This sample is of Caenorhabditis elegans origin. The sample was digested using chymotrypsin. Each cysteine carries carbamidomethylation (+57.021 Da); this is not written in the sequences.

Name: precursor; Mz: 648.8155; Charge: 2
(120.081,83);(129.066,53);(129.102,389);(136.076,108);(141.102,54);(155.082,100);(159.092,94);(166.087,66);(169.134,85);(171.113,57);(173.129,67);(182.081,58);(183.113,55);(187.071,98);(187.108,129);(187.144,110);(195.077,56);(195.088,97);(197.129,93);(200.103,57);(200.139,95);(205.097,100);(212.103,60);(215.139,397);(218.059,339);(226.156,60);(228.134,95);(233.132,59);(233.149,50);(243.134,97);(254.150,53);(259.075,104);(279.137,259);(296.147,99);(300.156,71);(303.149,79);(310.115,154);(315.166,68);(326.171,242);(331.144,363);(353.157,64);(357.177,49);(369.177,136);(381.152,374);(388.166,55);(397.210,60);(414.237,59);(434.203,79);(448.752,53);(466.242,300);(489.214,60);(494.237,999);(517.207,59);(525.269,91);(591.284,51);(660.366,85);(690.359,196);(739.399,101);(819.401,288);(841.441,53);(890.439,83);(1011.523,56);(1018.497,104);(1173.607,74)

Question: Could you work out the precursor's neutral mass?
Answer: Neutral mass = 2 × (m/z − 1.00728) = 1295.616 Da.

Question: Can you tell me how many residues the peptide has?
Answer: Number of residues: 12.

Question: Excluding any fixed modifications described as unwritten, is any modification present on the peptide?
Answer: Yes. Present: oxidation on M11.

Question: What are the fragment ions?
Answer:
- b2, 195.09
- y2-CH4SO, 215.14
- y2, 279.14
- b6²⁺, 296.15
- internal DAI, 300.16
- b3, 310.12
- internal PVE, 326.17
- a4, 353.16
- internal GDAI, 357.18
- b4, 381.15
- internal DAIP, 397.21
- y4-CH4SO, 414.24
- a5, 466.24
- b5, 494.24
- internal PVEAQ, 525.27
- b6, 591.28
- b7, 690.36
- y7-CH4SO, 739.40
- b8, 819.40
- b9, 890.44
- b10, 1018.50

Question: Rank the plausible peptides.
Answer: HGDAIPVEAQM(ox)L
Chance of being right: 0.99

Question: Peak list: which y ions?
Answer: y2.

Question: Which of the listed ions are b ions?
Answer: b2, b3, b4, b5, b6, b7, b8, b9 and b10.

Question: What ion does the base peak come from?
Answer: The peak at m/z 494.237 is the ion b5, which here means the first 5 residues (HGDAI), charge 1+.

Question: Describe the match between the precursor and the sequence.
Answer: Theory gives m/z 648.8163; the error is then -1.2 ppm.